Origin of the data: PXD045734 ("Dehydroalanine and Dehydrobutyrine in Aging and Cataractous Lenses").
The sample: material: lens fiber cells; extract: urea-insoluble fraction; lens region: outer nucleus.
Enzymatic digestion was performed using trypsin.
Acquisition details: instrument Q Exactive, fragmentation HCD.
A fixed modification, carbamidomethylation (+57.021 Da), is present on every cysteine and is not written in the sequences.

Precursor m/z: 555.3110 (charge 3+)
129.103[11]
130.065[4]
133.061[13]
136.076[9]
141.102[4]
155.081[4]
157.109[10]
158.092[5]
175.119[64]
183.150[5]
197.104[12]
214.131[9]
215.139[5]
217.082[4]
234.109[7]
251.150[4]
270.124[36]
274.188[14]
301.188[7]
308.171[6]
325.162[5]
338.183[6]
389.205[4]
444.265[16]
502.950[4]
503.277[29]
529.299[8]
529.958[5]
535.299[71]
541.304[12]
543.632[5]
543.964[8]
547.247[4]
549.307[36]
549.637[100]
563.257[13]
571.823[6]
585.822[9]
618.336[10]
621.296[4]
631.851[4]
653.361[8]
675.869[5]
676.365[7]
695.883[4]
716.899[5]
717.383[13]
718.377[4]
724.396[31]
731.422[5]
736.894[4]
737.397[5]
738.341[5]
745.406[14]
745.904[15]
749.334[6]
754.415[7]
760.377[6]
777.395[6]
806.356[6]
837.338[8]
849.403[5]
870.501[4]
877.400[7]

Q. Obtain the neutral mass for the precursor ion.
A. By the relation M = (m/z − 1.00728) × 3, M is 1662.911 Da.

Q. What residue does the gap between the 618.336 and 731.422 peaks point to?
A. The gap is 113.086, which matches leucine or isoleucine (L/I), residue mass 113.084.

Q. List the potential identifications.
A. GRQYLLRPGEYRR, 0.99

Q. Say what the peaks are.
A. imm. Y at 136.076, int PG at 155.081, y1-H2O at 157.109, y1-NH3 at 158.092, y1 at 175.119, b2-NH3 at 197.104, b2 at 214.131, b3-NH3 at 325.162, y6 2+ at 389.205, b7 2+ at 444.265, parent-H2O 3+ at 549.307, parent-NH3 3+ at 549.637, y9-NH3 2+ at 571.823, b10 2+ at 585.822, b5 at 618.336, y10-NH3 2+ at 653.361, y11-H2O 2+ at 716.899, y11-NH3 2+ at 717.383, b6 at 731.422, b12-NH3 2+ at 736.894, b12-NH3 2+ iso1 at 737.397, b12 2+ at 745.406, b12 2+ iso1 at 745.904, y6-NH3 at 760.377, y6 at 777.395, b7-NH3 at 870.501